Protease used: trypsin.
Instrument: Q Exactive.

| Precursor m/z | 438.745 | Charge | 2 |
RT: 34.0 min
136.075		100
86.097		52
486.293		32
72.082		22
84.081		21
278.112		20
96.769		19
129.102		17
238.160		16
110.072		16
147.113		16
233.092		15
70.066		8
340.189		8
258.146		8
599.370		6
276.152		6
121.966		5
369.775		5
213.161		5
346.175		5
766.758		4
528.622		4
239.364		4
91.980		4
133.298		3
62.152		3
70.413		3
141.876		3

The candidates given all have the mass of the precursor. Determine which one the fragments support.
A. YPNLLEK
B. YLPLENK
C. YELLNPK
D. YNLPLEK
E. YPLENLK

Option D, YNLPLEK. Matched b and y ions by option: 2 for A, 1 for B, 1 for C, 5 for D and 1 for E.

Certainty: 90%
Peak assignments: 136.075 = Y immonium, 86.097 = L/I immonium, 486.293 = y4, 84.081 = K-NH3 immonium, 278.112 = b2, 129.102 = y1-H2O, 147.113 = y1, 70.066 = P immonium, 258.146 = y2-H2O, 599.370 = y5, 276.152 = y2